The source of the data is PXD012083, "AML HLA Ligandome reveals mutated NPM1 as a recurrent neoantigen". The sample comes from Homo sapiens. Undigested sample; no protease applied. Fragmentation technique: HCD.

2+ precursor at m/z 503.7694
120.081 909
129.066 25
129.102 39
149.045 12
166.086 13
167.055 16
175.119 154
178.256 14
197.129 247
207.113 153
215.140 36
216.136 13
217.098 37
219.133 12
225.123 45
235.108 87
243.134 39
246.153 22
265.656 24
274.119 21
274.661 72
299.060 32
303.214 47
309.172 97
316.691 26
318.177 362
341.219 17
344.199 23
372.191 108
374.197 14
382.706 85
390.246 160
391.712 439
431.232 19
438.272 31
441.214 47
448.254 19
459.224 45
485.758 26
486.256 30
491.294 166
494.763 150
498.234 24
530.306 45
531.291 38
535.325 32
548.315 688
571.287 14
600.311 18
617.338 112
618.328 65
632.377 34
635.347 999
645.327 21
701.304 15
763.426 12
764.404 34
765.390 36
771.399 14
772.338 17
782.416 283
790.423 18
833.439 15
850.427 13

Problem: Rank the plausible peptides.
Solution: (pyro)-QIFSGTSKR
Conf.: 0.99

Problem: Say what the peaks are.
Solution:
Imm-F	120.081
y1+	175.119
a2+	197.129
b2-H2O+	207.113
internal-SK	216.136
internal-FS-H2O	217.098
b2+	225.123
internal-FS	235.108
y4++	246.153
y5-H2O++	265.656
y5++	274.661
y2+	303.214
y6-H2O++	309.172
y6++	318.177
a3+	344.199
b3+	372.191
y7-H2O++	382.706
y3+	390.246
y7++	391.712
a4+	431.232
b4-H2O+	441.214
y8++	448.254
b4+	459.224
y4+	491.294
parent-H2O++	494.763
b5-H2O+	498.234
y5-H2O+	530.306
y5-NH3+	531.291
y5+	548.315
y6-H2O+	617.338
y6+	635.347
y7-H2O+	764.404
y7-NH3+	765.390
y7+	782.416